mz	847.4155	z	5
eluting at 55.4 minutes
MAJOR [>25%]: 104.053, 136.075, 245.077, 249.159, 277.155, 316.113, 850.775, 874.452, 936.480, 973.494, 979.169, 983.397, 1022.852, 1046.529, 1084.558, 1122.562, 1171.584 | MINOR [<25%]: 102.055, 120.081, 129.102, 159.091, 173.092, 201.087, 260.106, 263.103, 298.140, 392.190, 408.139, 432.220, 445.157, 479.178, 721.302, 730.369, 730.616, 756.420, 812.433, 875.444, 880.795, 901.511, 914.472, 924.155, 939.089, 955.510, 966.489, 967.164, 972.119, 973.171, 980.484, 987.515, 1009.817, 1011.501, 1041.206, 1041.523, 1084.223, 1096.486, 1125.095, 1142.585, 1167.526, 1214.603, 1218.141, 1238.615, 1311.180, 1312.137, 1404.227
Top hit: IYDEAEFDLAMQWADSVFKFAEDKNRPDLKLDEAGR, high
Mods: none; Intensity explained: 73%; Bonds covered: 17 of 35; From protein: L-fucose isomerase (fucI, B2UN39); Protein positions: 220-255; Precursor neutral mass: 4232.041 Da; Order taken from the database: I1-Y2, D3-A5, S16-V17, F18-K19, F20-D23, K24-D28, L29-D32, E33-R36
Ion assignments: [(936.480, "y24^3"), (249.159, "a2"), (1046.529, "y27^3"), (874.452, "y23^3"), (1022.852, "y26^3"), (979.169, "y25^3"), (136.075, "immonium Y"), (1084.558, "y28^3 isotope"), (1122.562, "y29^3"), (245.077, "int. DE"), (104.053, "immonium M"), (277.155, "b2"), (983.397, "b8"), (1171.584, "y30^3"), (850.775, "y22^3"), (316.113, "int. DEA"), (201.087, "int. EA"), (120.081, "immonium F"), (159.091, "immonium W"), (987.515, "y17^2"), (756.420, "y13^2"), (445.157, "int. DEAE"), (1084.223, "y28^3"), (1167.526, "b10"), (1125.095, "y19^2"), (812.433, "y21^3"), (432.220, "y4"), (260.106, "int. MQ"), (1311.180, "y23^2"), (173.092, "int. EA-CO"), (1214.603, "y31^3"), (721.302, "b6"), (102.055, "immonium E"), (1218.141, "y21^2"), (479.178, "int. YDEA"), (1096.486, "b9"), (901.511, "y8"), (1404.227, "y24^2"), (263.103, "int. FD")]

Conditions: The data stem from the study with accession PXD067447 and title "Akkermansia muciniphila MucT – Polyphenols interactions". The sample was obtained from Akkermansia muciniphila ATCC BAA-835. Sample details: strain: MucT (ATCC BAA-835); material: cells; medium: basal medium; treatment: vehicle control; time: 12 h. Protease: trypsin. Fragmentation by HCD; spectra measured on Orbitrap Exploris 480.